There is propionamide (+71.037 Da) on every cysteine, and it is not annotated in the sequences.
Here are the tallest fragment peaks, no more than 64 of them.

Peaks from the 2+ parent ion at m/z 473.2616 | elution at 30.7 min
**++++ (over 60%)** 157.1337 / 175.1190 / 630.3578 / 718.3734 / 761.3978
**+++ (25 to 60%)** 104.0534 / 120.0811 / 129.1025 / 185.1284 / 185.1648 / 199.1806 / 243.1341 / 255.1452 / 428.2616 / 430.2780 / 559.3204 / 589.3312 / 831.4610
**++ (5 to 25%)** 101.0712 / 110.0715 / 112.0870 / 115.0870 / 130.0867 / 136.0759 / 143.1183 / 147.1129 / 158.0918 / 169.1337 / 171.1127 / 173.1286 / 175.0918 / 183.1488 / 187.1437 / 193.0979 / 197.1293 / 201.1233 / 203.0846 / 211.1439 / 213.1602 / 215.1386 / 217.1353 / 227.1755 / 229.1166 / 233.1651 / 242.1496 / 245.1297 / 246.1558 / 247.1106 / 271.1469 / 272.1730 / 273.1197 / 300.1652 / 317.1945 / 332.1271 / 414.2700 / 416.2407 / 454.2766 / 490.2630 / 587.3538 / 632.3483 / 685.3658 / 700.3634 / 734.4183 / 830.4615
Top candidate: ALMAELAAR - fairly confident, 90%
Modifications: none | Elemental formula: C40H72N12O12S | Error: -2.8 ppm | Explained intensity: 40% | Bonds covered: 7 of 8 | Precursor neutral mass: 944.509 Da
Peak assignments:
175.12: y1
246.16: y2
317.19: y3
430.28: y4
559.32: y5
630.36: y6
761.40: y7
185.13: b2
700.36: b7
158.09: y1-NH3
300.17: y3-NH3
157.13: a2
332.13: int MAE
104.05: imm M
112.09: imm R-NH3

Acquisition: Cleaved with trypsin. Which instrument? Q Exactive.